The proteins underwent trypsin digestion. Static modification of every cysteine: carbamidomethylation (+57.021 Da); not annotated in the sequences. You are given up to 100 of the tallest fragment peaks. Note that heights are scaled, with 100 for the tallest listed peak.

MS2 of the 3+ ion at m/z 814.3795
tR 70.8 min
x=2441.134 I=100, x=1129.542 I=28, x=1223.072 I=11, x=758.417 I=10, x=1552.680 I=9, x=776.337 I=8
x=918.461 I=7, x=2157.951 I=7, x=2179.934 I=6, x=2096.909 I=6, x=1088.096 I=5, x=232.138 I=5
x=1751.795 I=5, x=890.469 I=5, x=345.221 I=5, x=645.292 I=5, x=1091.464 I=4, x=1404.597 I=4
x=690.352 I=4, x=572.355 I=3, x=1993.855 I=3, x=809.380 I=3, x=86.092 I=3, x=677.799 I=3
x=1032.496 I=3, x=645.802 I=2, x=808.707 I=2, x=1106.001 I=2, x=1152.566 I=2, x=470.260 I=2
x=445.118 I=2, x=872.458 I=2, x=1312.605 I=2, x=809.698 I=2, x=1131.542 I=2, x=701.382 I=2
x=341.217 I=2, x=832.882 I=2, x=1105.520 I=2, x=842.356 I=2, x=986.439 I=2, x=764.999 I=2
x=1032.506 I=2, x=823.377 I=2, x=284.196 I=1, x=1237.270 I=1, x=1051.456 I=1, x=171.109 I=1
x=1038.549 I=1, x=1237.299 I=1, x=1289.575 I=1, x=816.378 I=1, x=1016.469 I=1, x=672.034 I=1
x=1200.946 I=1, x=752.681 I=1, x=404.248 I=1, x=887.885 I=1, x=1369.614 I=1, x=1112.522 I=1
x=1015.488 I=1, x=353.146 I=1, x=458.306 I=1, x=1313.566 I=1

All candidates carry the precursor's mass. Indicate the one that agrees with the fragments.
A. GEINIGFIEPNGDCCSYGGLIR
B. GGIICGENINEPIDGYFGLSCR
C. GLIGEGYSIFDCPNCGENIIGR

C fits best. Ion matches (b and y): 1 for A, 1 for B and 25 for C.

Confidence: 0.99
Identified fragments:
y2: 232.138
b3: 284.196
b4: 341.217
y3: 345.221
y4: 458.306
b5: 470.260
y5: 572.355
y11 2+: 645.292
b7: 690.352
y6: 701.382
y7: 758.417
y13 2+: 776.337
precursor-NH3 3+: 808.707
y14 2+: 832.882
b9-H2O: 872.458
b9: 890.469
y8: 918.461
y17 2+: 986.439
y9: 1032.496
y10-NH3: 1112.522
y10: 1129.542
b11: 1152.566
y11: 1289.575
b12: 1312.605
y12: 1404.597
y15: 1751.795
b19: 2096.909
y19: 2157.951
precursor: 2441.134